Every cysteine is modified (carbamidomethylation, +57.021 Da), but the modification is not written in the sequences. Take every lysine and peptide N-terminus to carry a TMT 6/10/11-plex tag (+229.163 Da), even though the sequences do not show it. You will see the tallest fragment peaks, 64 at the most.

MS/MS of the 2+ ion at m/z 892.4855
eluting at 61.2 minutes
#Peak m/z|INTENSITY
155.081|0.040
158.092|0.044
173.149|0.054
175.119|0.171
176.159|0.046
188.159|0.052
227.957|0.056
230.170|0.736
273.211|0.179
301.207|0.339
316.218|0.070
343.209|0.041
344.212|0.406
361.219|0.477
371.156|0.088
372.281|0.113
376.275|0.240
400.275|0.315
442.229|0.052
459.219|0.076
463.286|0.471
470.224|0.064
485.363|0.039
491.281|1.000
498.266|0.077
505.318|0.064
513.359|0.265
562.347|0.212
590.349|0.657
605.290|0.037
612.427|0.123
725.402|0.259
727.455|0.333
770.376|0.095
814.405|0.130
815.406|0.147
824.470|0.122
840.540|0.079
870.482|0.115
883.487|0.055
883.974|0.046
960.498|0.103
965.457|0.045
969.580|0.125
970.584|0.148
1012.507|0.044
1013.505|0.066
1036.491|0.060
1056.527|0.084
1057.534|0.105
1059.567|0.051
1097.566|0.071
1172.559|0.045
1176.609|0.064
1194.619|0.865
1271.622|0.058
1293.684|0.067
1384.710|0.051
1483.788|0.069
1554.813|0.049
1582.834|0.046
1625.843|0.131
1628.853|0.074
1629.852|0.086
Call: NFVPGSEVYGEK, 99%
Molecular formula: C76[13C]8H128N16[15N]2O24; Cleavages seen: 8 of 11; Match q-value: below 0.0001; Protein: rRNA 2'-O-methyltransferase fibrillarin (Fib, Q9W1V3); Residues whose order the peaks leave open: G5-E7, Y9-G10
Explained peaks: {"491.281": "b2+", "1194.619": "y9+", "230.170": "intact tag", "590.349": "b3+", "463.286": "a2+", "344.212": "b1+", "725.402": "y4+", "376.275": "y1+", "824.470": "y5+", "960.498": "b7+", "371.156": "internal-PGSE", "1097.566": "y8+", "316.218": "a1+", "1293.684": "y10+", "505.318": "y2+", "1176.609": "y9-H2O+", "470.224": "internal-PGSEV", "883.487": "prec-H2O++", "1059.567": "b8+", "883.974": "prec-NH3++", "155.081": "internal-PG"}

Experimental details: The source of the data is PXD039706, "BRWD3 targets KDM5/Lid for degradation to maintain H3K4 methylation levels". Source organism: Drosophila melanogaster. Proteins were cut into peptides with trypsin. The spectra come from Orbitrap Fusion, and fragmentation was by HCD.